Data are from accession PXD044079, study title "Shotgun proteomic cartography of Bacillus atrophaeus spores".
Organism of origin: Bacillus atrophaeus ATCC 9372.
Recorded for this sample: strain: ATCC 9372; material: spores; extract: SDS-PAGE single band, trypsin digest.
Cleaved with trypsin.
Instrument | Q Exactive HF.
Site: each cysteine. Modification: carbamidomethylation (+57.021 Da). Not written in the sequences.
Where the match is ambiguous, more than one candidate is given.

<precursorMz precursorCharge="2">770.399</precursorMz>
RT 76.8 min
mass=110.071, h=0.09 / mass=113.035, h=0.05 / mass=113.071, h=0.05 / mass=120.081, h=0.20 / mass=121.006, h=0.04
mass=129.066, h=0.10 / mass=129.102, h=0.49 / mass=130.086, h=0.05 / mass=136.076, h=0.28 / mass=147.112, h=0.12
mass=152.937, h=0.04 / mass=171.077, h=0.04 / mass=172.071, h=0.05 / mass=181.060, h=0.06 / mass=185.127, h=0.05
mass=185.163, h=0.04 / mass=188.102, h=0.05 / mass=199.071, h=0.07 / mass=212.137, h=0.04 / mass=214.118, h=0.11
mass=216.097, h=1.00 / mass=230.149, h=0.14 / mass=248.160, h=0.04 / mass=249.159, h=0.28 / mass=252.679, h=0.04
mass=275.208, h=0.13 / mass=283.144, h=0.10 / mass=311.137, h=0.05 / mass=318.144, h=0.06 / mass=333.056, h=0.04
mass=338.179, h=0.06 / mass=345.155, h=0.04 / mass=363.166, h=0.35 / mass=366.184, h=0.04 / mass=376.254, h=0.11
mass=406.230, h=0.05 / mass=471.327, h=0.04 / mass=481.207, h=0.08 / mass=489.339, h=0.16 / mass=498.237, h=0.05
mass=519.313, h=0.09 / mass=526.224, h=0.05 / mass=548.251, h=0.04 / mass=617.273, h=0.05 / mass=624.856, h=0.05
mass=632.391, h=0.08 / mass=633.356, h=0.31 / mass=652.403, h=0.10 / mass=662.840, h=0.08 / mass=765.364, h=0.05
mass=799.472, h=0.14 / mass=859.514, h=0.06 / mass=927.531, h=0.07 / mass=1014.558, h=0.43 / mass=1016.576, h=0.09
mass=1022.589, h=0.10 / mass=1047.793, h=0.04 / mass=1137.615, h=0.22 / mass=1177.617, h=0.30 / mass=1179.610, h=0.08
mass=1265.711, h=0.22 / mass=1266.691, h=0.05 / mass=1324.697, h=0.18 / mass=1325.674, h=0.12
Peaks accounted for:
ion	m/z
y(1) +K	147.112
y(2) +K	275.208
y(3) +T	376.254
y(4) +L	489.339
y(5) +Y	652.403
y(6) +F	799.472
y(7) +Q	927.531
y(8) +S	1014.558
y(9) +Y	1177.617
y(10) +F	1324.697
y(10)++	662.840
b(2) +TN	216.097
b(3) +F	363.166
b(4) +Y	526.224
y(1)-H2O	129.102
y(1)-NH3	130.086
y(4)-H2O	471.327
b(2)-NH3	199.071
b(3)-H2O	345.155
a(2)	188.102
a(4)	498.237
internal TK-H2O	212.137
internal TK	230.149
internal FY-CO	283.144
internal FY	311.137
imm. F	120.081
imm. Y	136.076
ID: TNFYSQFYLTKK, probability 99%
Monoisotopic mass: 1538.7769 Da | Explained intensity: 61% | Backbone bonds with an ion: 10 of 11 | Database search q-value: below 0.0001 | Protein: Short chain dehydrogenase (BATR1942_20815, A0ABN3ZJG4) | Position in protein: 151-162 | Neutral mass: 1538.783 Da | Order taken from the database: T1-N2